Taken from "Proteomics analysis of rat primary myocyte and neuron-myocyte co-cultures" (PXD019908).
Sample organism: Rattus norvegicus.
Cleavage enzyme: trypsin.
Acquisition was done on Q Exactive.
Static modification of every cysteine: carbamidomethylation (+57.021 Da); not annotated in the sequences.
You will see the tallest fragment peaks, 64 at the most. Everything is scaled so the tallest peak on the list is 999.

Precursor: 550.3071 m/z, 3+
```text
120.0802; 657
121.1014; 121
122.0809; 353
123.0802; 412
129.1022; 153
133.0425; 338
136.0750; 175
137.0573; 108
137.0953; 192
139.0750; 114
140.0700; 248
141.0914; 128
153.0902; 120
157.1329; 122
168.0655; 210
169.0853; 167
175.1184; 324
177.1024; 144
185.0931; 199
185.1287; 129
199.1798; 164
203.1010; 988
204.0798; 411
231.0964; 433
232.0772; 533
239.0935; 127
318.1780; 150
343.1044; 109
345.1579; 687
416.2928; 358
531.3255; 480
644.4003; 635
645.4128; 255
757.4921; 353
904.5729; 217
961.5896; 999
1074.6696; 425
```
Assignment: TECALLGFLLDLKR (medium, 75%); alternatively TECALLGFILDLKR (very low, 25%)
The I/L forms fit the peaks equally well.
Identified fragments, taking the likeliest candidate:
```text
120.0802; 657 = F immonium
121.1014; 121 = none
122.0809; 353 = none
123.0802; 412 = none
129.1022; 153 = none
133.0425; 338 = C(cam) immonium
136.0750; 175 = none
137.0573; 108 = none
137.0953; 192 = none
139.0750; 114 = none
140.0700; 248 = none
141.0914; 128 = none
153.0902; 120 = none
157.1329; 122 = AL-28 internal
168.0655; 210 = none
169.0853; 167 = none
175.1184; 324 = y1
177.1024; 144 = none
185.0931; 199 = none
185.1287; 129 = AL internal
199.1798; 164 = none
203.1010; 988 = a2
204.0798; 411 = none
231.0964; 433 = b2
232.0772; 533 = none
239.0935; 127 = none
318.1780; 150 = LGF internal
343.1044; 109 = none
345.1579; 687 = CAL internal
416.2928; 358 = y3
531.3255; 480 = y4
644.4003; 635 = y5
645.4128; 255 = none
757.4921; 353 = y6
904.5729; 217 = y7
961.5896; 999 = y8
1074.6696; 425 = y9
```